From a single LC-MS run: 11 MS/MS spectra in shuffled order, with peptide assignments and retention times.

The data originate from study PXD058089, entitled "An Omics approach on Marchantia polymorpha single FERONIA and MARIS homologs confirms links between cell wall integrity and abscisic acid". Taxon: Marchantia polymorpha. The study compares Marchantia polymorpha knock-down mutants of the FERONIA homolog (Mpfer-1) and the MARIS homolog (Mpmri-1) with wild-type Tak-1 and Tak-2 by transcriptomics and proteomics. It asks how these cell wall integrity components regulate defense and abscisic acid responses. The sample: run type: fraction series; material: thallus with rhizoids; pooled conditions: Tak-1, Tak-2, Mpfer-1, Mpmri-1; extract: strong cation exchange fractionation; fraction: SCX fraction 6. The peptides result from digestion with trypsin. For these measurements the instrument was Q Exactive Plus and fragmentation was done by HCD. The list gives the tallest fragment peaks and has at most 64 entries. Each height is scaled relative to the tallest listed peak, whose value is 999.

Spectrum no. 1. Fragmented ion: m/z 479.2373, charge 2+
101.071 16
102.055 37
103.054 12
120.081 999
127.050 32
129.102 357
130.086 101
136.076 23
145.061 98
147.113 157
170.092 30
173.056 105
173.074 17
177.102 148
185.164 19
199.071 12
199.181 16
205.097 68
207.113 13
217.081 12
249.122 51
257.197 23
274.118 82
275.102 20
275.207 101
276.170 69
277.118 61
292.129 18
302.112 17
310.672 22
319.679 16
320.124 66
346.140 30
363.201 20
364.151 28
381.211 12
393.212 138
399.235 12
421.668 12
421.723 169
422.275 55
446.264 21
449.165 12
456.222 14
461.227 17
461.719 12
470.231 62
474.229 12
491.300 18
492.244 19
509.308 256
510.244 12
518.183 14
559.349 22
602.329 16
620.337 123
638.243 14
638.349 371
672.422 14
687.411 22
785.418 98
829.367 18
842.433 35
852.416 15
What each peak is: y(1) (147.11), y(2) (275.21), y(3) (422.28), y(4) (509.31), y(5) (638.35), y(5)++ (319.68), y(6) (785.42), y(6)++ (393.21), y(7) (842.43), y(7)++ (421.72), b(2) (173.06), b(3) (320.12), b(4) (449.17), y(1)-H2O (129.10), y(1)-NH3 (130.09), y(2)-H2O (257.20), y(4)-H2O (491.30), y(5)-H2O (620.34), y(5)-H2O++ (310.67), b(3)-H2O (302.11), b(5)-H2O (518.18), a(2) (145.06), a(3) (292.13), p-H2O++ (470.23), int(GF-CO) (177.10), int(ES-H2O) (199.07), int(GF) (205.10), int(ES) (217.08), int(FE-CO) (249.12), int(FK) (276.17), int(FE) (277.12), int(FES-H2O) (346.14), int(SFK) (363.20), int(FES) (364.15), int(ESFK) (492.24), immonium E (102.06), immonium F (120.08)
Matches: {"N[Deamidated]GFESFKK": "99%"}
RT: 33.3 min

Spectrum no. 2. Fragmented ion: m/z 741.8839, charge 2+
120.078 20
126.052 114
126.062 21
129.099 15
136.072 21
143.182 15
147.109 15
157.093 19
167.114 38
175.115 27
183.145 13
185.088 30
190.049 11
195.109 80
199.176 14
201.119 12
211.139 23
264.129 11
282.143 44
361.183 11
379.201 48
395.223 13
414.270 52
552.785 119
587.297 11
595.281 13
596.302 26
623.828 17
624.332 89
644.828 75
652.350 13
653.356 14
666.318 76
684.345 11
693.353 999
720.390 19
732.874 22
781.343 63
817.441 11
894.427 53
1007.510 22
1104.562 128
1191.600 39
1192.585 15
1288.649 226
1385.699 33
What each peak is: y(5) (595.28), y(6) (666.32), y(7) (781.34), y(8) (894.43), y(9) (1007.51), y(10)++ (552.79), y(11) (1191.60), y(11)++ (596.30), y(12) (1288.65), y(12)++ (644.83), y(13) (1385.70), y(13)++ (693.35), b(8) (817.44), b(11) (1104.56), y(11)-H2O++ (587.30), y(13)-H2O++ (684.35), b(4)-H2O (361.18), p-H2O++ (732.87), int(PPS) (282.14)
Matches: {"PPPSPLIDASEFGR": "99%"}
RT: 79.2 min

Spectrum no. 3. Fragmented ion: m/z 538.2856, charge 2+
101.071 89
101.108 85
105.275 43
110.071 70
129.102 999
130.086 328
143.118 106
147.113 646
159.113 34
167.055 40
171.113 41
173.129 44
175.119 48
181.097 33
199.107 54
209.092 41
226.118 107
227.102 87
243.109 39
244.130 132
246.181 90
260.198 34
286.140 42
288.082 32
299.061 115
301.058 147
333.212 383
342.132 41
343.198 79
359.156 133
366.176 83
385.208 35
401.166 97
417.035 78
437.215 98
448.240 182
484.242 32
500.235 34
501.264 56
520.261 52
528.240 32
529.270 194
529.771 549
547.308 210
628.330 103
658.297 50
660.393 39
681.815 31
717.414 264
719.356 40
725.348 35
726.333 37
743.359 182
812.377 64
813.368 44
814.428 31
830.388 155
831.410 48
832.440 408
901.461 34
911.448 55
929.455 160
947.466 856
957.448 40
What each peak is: y(1) (147.11), y(2) (246.18), y(3) (333.21), y(4) (448.24), y(5) (547.31), y(6) (660.39), y(7) (717.41), y(8) (832.44), y(9) (947.47), b(2) (244.13), b(3) (359.16), b(6) (628.33), b(7) (743.36), b(8) (830.39), b(9) (929.46), y(1)-H2O (129.10), y(1)-NH3 (130.09), y(8)-H2O (814.43), b(2)-H2O (226.12), b(2)-NH3 (227.10), b(3)-NH3 (342.13), b(7)-H2O (725.35), b(7)-NH3 (726.33), b(8)-H2O (812.38), b(8)-NH3 (813.37), b(9)-H2O (911.45), a(1) (101.11), a(9) (901.46), p-NH3++ (529.77), int(GI-CO) (143.12), int(GI) (171.11), int(DGI) (286.14), int(DDG) (288.08), int(DGIV) (385.21), int(DDGI) (401.17)
Matches: {"KDDGIVDSVK": "99%"}
RT: 27.7 min

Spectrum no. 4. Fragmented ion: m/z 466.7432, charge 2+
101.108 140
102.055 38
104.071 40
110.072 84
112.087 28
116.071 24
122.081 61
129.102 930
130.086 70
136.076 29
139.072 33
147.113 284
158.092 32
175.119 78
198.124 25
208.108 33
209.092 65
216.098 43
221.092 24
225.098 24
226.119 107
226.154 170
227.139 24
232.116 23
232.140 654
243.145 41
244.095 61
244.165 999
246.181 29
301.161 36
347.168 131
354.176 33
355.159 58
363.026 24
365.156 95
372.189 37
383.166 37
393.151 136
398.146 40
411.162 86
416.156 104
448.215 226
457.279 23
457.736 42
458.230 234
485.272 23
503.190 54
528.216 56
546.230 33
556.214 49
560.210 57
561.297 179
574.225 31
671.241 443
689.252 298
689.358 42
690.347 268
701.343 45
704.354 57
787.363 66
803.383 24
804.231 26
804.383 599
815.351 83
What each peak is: y(1) (175.12), y(2) (232.14), y(3) (347.17), y(4) (448.22), y(5) (561.30), y(6) (690.35), y(7) (804.38), b(2) (243.15), b(3) (372.19), b(4) (485.27), b(6) (701.34), y(1)-NH3 (158.09), y(4)-NH3++ (216.10), y(7)-NH3 (787.36), b(2)-NH3 (226.12), b(3)-H2O (354.18), b(3)-NH3 (355.16), a(1) (101.11), a(4) (457.28), p-H2O++ (457.74), p-NH3++ (458.23), immonium E (102.06), immonium R-NH3 (112.09)
Matches: {"KNEITN[Deamidated]GR": "99%"}
RT: 5.0 min

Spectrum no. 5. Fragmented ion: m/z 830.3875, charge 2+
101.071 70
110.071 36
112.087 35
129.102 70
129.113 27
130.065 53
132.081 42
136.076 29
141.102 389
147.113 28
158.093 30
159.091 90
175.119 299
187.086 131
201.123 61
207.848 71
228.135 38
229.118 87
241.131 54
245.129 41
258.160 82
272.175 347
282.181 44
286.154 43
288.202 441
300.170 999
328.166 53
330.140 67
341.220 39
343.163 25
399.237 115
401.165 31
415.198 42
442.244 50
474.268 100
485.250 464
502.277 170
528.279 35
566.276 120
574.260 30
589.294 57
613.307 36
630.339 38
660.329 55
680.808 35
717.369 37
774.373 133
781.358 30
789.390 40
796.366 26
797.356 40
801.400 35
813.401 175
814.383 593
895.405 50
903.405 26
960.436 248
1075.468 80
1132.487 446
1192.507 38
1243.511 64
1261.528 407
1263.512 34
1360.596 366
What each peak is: y(1) (175.12), y(2) (288.20), y(4) (474.27), y(5) (589.29), y(6) (660.33), y(7) (774.37), y(9) (960.44), y(10) (1075.47), y(11) (1132.49), y(12) (1261.53), y(13) (1360.60), y(13)++ (680.81), b(2) (300.17), b(3) (399.24), b(4) (528.28), y(1)-NH3 (158.09), y(12)-H2O (1243.51), a(2) (272.18), int(VE-CO) (201.12), int(VE) (229.12), int(WV-CO) (258.16), int(WV) (286.15), int(VEGN[Deamidated]) (401.17), int(WVE) (415.20), immonium R-NH3 (112.09), immonium R (129.11), immonium W (159.09)
Matches: {"LWVEGN[Deamidated]GENADADLR": "99%"}
RT: 69.7 min

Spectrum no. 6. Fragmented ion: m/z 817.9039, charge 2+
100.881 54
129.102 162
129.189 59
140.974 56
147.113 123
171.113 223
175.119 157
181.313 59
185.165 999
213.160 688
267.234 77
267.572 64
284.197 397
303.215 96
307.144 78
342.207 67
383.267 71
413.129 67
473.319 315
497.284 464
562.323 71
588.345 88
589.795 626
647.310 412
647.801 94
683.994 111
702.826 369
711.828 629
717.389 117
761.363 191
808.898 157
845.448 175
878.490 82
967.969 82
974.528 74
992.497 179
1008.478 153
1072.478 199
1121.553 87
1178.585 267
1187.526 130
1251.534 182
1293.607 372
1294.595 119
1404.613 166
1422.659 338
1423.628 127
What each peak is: y(1) (147.11), y(2) (303.22), y(4) (473.32), y(5) (588.35), y(6) (717.39), y(7) (845.45), y(9) (1121.55), y(10) (1178.59), y(10)++ (589.80), y(11) (1293.61), y(11)++ (647.31), y(12) (1422.66), y(12)++ (711.83), y(13)++ (761.36), b(2) (213.16), b(3) (342.21), y(1)-H2O (129.10), y(12)-H2O++ (702.83), a(2) (185.17), p-H2O++ (808.90), int(GI) (171.11)
Matches: {"LVEN[Deamidated]GEFQEDGIRK": "99%"}
RT: 48.4 min

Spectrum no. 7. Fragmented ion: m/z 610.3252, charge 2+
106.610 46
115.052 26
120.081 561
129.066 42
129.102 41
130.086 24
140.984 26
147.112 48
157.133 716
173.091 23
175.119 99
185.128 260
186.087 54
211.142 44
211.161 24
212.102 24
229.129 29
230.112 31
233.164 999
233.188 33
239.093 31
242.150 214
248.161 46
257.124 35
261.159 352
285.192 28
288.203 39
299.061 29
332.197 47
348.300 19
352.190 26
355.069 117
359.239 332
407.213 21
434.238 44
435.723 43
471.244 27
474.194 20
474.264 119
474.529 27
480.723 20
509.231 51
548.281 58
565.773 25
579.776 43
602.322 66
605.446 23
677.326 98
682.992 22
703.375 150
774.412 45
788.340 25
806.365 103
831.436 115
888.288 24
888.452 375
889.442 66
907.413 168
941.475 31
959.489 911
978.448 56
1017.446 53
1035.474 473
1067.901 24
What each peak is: y(1) (175.12), y(2) (288.20), y(3) (359.24), y(4) (474.26), y(5) (602.32), y(6) (703.38), y(6)++ (352.19), y(7) (774.41), y(8) (831.44), y(9) (888.45), y(10) (959.49), b(2) (261.16), b(3) (332.20), y(8)-H2O++ (407.21), y(9)-H2O++ (435.72), y(10)-H2O (941.48), y(10)-H2O++ (471.24), a(2) (233.16), int(AG) (129.07), int(IA-CO) (157.13), int(AT) (173.09), int(IA) (185.13), int(AGG) (186.09), int(TQ-H2O) (212.10), int(TQ) (230.11), int(IAG) (242.15), int(AGGA) (257.12), immonium F (120.08)
Matches: {"FIAGGATQN[Deamidated]AIR": "98%"}
RT: 47.9 min

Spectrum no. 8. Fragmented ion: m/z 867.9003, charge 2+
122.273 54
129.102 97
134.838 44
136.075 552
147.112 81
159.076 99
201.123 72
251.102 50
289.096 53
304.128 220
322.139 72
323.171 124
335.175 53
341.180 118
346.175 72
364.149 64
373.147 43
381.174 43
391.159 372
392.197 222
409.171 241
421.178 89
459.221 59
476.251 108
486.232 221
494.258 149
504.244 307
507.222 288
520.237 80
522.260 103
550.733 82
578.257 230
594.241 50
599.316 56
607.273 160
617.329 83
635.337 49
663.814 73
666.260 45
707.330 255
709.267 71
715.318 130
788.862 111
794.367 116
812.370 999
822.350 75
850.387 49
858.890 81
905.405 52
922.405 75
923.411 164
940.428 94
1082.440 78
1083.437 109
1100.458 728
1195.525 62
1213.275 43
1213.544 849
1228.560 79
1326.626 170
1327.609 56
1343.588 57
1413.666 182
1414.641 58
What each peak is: y(1) (147.11), y(3) (335.18), y(4) (392.20), y(5) (507.22), y(6) (578.26), y(7) (715.32), y(8) (812.37), y(9) (940.43), y(10) (1100.46), y(10)++ (550.73), y(11) (1213.54), y(11)++ (607.27), y(12) (1326.63), y(12)++ (663.81), y(13) (1413.67), y(13)++ (707.33), y(14)++ (788.86), b(2) (159.08), b(3) (322.14), b(4) (409.17), b(5) (522.26), b(6) (635.34), b(11) (1228.56), b(12) (1343.59), y(1)-H2O (129.10), y(10)-NH3 (1083.44), b(3)-H2O (304.13), b(4)-H2O (391.16), b(5)-H2O (504.24), b(6)-H2O (617.33), b(8)-H2O (905.41), a(4) (381.17), a(5) (494.26), p-H2O++ (858.89), int(SI) (201.12), int(YS) (251.10), int(C[Carbamidomethyl]Q) (289.10), int(PHAN[Deamidated]) (421.18), immonium Y (136.08)
Matches: {"GTYSIIC[Carbamidomethyl]QPHAN[Deamidated]GGMK": "99%"}
RT: 54.8 min

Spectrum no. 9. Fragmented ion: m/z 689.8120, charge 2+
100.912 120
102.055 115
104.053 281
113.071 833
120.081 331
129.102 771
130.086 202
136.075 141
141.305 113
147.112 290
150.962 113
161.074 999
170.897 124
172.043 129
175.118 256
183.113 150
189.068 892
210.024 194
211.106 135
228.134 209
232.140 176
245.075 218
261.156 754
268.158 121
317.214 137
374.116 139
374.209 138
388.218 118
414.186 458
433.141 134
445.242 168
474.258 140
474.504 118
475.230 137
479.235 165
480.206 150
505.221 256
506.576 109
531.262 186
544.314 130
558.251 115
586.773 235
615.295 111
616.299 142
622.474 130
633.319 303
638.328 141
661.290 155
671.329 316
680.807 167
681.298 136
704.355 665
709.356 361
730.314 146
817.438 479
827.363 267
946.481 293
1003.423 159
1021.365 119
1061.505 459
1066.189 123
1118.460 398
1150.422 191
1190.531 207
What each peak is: y(1) (147.11), y(2) (261.16), y(4) (505.22), y(5) (633.32), y(6) (704.36), y(7) (817.44), y(8) (946.48), y(9) (1061.51), y(9)++ (531.26), y(11)++ (661.29), b(2) (189.07), b(4) (433.14), b(10) (1118.46), y(1)-H2O (129.10), y(1)-NH3 (130.09), y(10)-H2O++ (586.77), a(2) (161.07), p-H2O++ (680.81), p-NH3++ (681.30), int(ED) (245.08), int(EDE) (374.12), immonium E (102.06), immonium M (104.05)
Matches: {"GMEDELAKEN[Deamidated]NK": "99%"}
RT: 36.6 min

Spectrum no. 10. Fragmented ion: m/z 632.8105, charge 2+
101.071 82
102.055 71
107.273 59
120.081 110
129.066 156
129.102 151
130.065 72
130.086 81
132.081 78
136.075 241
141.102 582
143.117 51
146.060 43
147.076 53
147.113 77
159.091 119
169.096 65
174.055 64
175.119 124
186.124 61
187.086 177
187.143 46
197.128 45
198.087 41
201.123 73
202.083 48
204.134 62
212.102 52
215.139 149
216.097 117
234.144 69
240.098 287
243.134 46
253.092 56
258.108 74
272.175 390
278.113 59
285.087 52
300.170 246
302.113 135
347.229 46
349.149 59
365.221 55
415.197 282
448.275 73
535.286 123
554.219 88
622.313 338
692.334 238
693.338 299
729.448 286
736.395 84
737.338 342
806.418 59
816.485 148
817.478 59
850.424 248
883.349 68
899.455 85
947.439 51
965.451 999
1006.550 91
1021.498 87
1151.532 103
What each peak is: y(1) (175.12), y(5) (535.29), y(6) (622.31), y(7) (737.34), y(8) (850.42), y(9) (965.45), y(10) (1151.53), b(2) (300.17), b(3) (415.20), y(9)-H2O (947.44), a(2) (272.18), immonium W (159.09)
Matches: {"LWDLN[Deamidated]SGTTTR": "99%"}
RT: 67.1 min

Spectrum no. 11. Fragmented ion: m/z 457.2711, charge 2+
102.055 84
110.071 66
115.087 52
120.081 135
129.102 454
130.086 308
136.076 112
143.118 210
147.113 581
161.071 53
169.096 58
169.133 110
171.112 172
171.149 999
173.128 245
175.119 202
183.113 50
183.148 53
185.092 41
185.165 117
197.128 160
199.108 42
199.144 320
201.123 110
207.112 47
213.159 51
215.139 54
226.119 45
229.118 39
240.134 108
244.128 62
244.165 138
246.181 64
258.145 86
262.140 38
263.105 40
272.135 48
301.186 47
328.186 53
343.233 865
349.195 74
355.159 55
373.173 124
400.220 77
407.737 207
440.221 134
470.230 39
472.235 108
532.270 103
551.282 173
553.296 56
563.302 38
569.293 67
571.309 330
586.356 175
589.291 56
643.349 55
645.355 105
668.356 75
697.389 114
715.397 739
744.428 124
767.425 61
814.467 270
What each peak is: y(1) (147.11), y(2) (246.18), y(3) (343.23), y(5) (586.36), y(6) (715.40), y(7) (814.47), y(7)++ (407.74), b(2) (199.14), b(3) (328.19), b(5) (571.31), b(6) (668.36), b(7) (767.43), y(1)-H2O (129.10), y(1)-NH3 (130.09), y(6)-H2O (697.39), y(6)-H2O++ (349.20), b(5)-H2O (553.30), a(2) (171.15), int(PV-CO) (169.13), int(PV) (197.13), int(VE-CO) (201.12), int(VE) (229.12), int(EK-H2O) (240.13), int(KD) (244.13), int(EK) (258.15), int(EKD-H2O) (355.16), int(EKD) (373.17), immonium E (102.06)
Matches: {"VVEKDPVK": "99%"}
RT: 27.8 min